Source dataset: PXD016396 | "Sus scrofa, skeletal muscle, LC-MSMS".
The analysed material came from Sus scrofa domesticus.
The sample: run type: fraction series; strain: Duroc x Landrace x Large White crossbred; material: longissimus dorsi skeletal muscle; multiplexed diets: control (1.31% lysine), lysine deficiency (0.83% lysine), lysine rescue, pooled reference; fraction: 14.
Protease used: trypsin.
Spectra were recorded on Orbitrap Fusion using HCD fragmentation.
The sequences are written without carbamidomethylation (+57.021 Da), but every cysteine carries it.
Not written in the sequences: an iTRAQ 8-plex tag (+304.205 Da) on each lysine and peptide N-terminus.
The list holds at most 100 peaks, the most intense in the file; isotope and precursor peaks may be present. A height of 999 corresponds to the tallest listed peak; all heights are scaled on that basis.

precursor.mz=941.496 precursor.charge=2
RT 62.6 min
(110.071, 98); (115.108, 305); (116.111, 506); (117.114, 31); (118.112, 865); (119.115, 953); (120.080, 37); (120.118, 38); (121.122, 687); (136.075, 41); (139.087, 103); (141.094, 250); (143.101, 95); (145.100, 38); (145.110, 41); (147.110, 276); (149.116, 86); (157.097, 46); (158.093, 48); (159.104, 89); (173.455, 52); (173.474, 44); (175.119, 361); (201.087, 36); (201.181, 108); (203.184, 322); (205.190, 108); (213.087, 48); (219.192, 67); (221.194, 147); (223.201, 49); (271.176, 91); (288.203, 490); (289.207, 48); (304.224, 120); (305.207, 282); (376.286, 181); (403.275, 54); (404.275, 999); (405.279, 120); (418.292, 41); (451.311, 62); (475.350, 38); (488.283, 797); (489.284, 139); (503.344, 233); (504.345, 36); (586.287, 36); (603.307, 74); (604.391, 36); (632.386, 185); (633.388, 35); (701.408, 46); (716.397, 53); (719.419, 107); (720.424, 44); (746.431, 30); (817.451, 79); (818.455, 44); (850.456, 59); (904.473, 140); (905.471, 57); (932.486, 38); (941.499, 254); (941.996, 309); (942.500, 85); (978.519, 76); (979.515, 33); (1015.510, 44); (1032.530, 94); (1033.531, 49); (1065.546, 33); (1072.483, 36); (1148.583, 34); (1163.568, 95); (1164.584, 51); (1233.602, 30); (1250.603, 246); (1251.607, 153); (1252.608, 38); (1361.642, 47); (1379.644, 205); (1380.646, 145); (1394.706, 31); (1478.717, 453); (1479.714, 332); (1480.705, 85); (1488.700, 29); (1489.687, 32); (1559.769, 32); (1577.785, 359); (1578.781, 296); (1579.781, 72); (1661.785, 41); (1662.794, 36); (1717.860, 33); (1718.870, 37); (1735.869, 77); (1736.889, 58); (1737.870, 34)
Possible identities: {"VVESMQSTLDAEIR": "high"}
Modified residues: only the fixed ones
Elemental formula: C72[13C]7H136N21[15N]O28S
Theoretical neutral mass: 1880.9820 Da
Bonds covered: 12 of 13
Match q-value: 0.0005
Residues whose order the peaks leave open: A11-E12
Annotated peaks:
| m/z | ion |
|---|---|
| 404.275 | b1 |
| 119.115 | reporter ion |
| 118.112 | reporter ion |
| 488.283 | y4 |
| 121.122 | reporter ion |
| 116.111 | reporter ion |
| 288.203 | y2 |
| 1478.717 | y13 |
| 175.119 | y1 |
| 1577.785 | b12-NH3 |
| 1479.714 | y13 iso1 |
| 941.996 | p^2 iso1 |
| 115.108 | reporter ion |
| 1578.781 | b12-NH3 iso1 |
| 941.499 | p^2 |
| 1250.603 | y11 |
| 503.344 | b2 |
| 1379.644 | y12 |
| 632.386 | b3 |
| 376.286 | a1 |
| 1251.607 | y11 iso1 |
| 1380.646 | y12 iso1 |
| 904.473 | y8 |
| 489.284 | y4 iso1 |
| 405.279 | b1 iso1 |
| 719.419 | b4 |
| 1163.568 | y10 |
| 1032.530 | y9 |
| 271.176 | y2-NH3 |
| 1480.705 | y13 iso2 |
| 942.500 | p^2 iso2 |
| 817.451 | y7 |
| 978.519 | b6 |
| 603.307 | y5 |
| 1579.781 | b12-NH3 iso2 |
| 850.456 | b5 |
| 905.471 | y8 iso1 |
| 716.397 | y6 |
| 1033.531 | y9 iso1 |
| 158.093 | y1-NH3 |
| 289.207 | y2 iso1 |
| 1361.642 | y12-H2O |
| 701.408 | b4-H2O |
| 818.455 | y7 iso1 |
| 1015.510 | y9-NH3 |
| 720.424 | b4 iso1 |
| 475.350 | a2 |
| 1252.608 | y11 iso2 |
| 120.118 | reporter ion |
| 932.486 | p-H2O^2 |
| 504.345 | b2 iso1 |
| 586.287 | y5-NH3 |
| 201.087 | int AE |
| 604.391 | a3 |
| 633.388 | b3 iso1 |
| 1148.583 | b8-H2O |
| 979.515 | b6 iso1 |
| 1065.546 | b7 |
| 1394.706 | b10 |
| 117.114 | reporter ion |